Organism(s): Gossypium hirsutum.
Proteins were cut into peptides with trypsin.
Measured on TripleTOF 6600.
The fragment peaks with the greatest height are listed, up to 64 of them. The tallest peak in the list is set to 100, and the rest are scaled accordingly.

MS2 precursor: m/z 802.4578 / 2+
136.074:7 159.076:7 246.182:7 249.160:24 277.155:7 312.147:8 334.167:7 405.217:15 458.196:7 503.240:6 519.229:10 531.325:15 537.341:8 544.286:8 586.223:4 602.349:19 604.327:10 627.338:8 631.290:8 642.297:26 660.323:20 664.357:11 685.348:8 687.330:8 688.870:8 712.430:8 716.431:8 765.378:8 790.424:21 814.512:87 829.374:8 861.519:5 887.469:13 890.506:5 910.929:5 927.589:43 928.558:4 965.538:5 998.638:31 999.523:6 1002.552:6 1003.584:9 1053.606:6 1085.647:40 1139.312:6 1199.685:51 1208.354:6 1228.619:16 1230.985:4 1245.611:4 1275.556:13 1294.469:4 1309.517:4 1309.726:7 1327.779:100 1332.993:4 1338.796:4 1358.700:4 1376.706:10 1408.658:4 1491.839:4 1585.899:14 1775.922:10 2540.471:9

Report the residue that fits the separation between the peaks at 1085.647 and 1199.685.
The observed gap, 114.038, agrees with the residue mass of asparagine (N), 114.043.

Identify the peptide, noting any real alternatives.
YLGANSAIVIAADVVK - 0.99

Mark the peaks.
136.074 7 immonium Y
159.076 7 internal-SA
246.182 7 y2
249.160 24 a2
277.155 7 b2
312.147 8 ?
334.167 7 ?
405.217 15 b4
458.196 7 ?
503.240 6 ?
519.229 10 ?
531.325 15 ?
537.341 8 ?
544.286 8 ?
586.223 4 ?
602.349 19 y6
604.327 10 ?
627.338 8 ?
631.290 8 ?
642.297 26 ?
660.323 20 ?
664.357 11 ?
685.348 8 ?
687.330 8 ?
688.870 8 ?
712.430 8 ?
716.431 8 ?
765.378 8 ?
790.424 21 b8
814.512 87 y8
829.374 8 ?
861.519 5 ?
887.469 13 ?
890.506 5 ?
910.929 5 ?
927.589 43 y9
928.558 4 ?
965.538 5 ?
998.638 31 y10
999.523 6 ?
1002.552 6 b10
1003.584 9 ?
1053.606 6 ?
1085.647 40 y11
1139.312 6 ?
1199.685 51 y12
1208.354 6 ?
1228.619 16 ?
1230.985 4 ?
1245.611 4 ?
1275.556 13 ?
1294.469 4 ?
1309.517 4 ?
1309.726 7 y14-H2O
1327.779 100 y14
1332.993 4 ?
1338.796 4 ?
1358.700 4 ?
1376.706 10 ?
1408.658 4 ?
1491.839 4 ?
1585.899 14 ?
1775.922 10 ?
2540.471 9 ?

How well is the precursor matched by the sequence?
We calculate m/z 802.4563, so the error is +1.8 ppm.